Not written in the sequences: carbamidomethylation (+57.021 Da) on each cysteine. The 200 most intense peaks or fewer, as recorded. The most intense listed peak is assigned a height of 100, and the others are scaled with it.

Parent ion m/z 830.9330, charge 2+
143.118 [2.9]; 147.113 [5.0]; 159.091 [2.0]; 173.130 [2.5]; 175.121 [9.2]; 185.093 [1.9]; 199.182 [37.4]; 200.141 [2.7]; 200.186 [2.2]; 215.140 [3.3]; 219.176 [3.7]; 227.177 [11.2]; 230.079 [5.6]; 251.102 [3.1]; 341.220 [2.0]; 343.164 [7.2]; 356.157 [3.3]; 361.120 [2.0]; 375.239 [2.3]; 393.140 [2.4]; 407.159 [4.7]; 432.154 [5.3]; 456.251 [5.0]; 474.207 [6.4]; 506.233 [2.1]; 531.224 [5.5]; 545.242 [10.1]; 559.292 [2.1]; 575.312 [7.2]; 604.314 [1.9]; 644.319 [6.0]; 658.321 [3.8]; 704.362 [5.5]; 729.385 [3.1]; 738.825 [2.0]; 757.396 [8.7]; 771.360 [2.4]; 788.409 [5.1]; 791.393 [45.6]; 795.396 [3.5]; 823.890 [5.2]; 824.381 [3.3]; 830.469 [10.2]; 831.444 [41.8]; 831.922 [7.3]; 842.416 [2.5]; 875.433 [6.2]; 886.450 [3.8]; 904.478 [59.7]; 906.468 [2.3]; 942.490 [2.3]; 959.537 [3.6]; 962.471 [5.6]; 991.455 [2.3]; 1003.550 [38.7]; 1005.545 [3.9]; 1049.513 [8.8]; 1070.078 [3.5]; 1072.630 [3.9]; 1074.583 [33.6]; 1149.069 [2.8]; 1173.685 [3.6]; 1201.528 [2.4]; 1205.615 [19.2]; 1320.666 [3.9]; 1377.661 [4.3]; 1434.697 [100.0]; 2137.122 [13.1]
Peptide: IIGGDMAVLSEAELSR
ID confidence: secure
Alternatives: none
Chemical formula: C70H121N19O25S
Monoisotopic mass: 1659.8502 Da
Precursor error: +0.8 ppm
From protein: Papilin (PAPLN, O95428)
Taxon: Homo sapiens
Measured neutral mass: 1659.851 Da
Order not fixed by the main ion series: A12-E13, L14-S15
Assigned peaks: y1 = 175.12 | a2 = 199.18 | a2 M+1 = 200.19 | b2 = 227.18 | int(GGD) = 230.08 | b4 = 341.22 | int(IGGD) = 343.16 | int(GGDM) = 361.12 | y3 = 375.24 | b5 = 456.25 | y5 = 575.31 | b7 = 658.32 | y6 = 704.36 | b8 = 757.40 | y7 = 791.39 | y8 = 904.48 | y9 = 1003.55 | y10 = 1074.58 | y11 = 1205.62 | y12 = 1320.67 | y13 = 1377.66 | y14 = 1434.70

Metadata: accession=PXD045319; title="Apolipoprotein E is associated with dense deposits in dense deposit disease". The biological source of the sample is Homo sapiens. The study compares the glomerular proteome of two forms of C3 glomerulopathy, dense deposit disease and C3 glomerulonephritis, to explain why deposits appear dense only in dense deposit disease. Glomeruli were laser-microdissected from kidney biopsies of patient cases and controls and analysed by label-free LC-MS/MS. Recorded for this sample: material: laser-microdissected glomeruli (FFPE kidney biopsy); clinical group: dense deposit disease. Digestion protease: trypsin.